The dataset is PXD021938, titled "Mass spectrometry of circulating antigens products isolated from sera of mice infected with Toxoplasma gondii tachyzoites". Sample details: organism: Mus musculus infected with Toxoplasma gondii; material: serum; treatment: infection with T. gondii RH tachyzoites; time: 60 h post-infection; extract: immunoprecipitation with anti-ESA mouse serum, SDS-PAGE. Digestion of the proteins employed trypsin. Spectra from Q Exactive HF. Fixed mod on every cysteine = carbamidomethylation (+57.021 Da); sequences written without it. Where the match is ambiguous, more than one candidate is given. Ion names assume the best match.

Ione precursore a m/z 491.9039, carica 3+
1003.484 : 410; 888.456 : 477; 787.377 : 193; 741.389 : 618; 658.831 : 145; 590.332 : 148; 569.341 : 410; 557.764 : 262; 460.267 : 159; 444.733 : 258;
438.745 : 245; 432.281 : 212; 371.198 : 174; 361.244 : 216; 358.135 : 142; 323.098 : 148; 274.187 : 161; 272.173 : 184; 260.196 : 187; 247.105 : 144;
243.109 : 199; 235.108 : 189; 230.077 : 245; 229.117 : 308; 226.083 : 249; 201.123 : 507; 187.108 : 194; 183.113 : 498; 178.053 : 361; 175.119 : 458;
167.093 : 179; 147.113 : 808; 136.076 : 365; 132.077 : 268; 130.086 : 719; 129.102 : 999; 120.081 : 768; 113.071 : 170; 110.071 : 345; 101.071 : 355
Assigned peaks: 147.113 y1 +K, 260.196 y2 +L, 361.244 y3 +T, 432.281 y4 +A, 569.341 y5 +H, 741.389 y7 +GD, 371.198 y7^2, 888.456 y8 +F, 444.733 y8^2, 1003.484 y9 +D, 229.117 b2 +LD, 129.102 y1-18, 130.086 y1-17, 557.764 y10-17^2, 201.123 a2, 230.077 internal-DN, 243.109 internal-NQ, 358.135 internal-DNQ, 101.071 immonium Q, 110.071 immonium H, 120.081 immonium F
Peptide matches:
#1 LDNQDFGDHATLK [99%]
Theoretical neutral mass: 1472.6896 Da
Mass error: +0.2 ppm
Backbone bonds with an ion: 9 of 12
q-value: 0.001
Order not shown by the fragments: L1-D2, N3-Q4, G7-D8